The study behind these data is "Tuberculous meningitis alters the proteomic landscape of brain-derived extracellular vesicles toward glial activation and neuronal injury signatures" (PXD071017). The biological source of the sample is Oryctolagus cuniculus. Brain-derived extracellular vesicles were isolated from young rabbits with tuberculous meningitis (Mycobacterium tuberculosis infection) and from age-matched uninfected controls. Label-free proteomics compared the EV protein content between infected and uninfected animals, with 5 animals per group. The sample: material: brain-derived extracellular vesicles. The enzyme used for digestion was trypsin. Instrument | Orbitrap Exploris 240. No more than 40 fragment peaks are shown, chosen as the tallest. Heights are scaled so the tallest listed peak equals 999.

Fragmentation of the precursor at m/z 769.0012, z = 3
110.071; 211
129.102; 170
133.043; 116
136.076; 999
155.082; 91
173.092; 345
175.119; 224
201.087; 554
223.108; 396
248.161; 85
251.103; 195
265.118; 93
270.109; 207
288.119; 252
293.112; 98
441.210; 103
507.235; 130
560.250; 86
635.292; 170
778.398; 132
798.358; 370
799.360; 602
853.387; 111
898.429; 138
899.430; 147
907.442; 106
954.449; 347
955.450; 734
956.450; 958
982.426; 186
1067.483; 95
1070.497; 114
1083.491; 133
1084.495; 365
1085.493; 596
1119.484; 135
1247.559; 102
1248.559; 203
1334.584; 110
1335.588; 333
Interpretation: TTHTPDASTYC(+57.02)YESSENITK
Chance of being right: 90%
Formula: C96H145N25O39S; Theoretical neutral mass: 2303.9852 Da; Mass error: -1.5 ppm; Share of listed intensity explained: 19%; Cleavages seen: 5 of 19; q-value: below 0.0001; Taxon: Oryctolagus cuniculus; Order not fixed by the main ion series: T1-T4, P5-C11, S14-I18, T19-K20
Fragment assignments:
  136.08 imm. Y
  110.07 imm. H
  129.10 y1-H2O
  778.40 y7
  133.04 imm. C(cam)
  1070.50 y9
  907.44 y8
  441.21 b4
  248.16 y2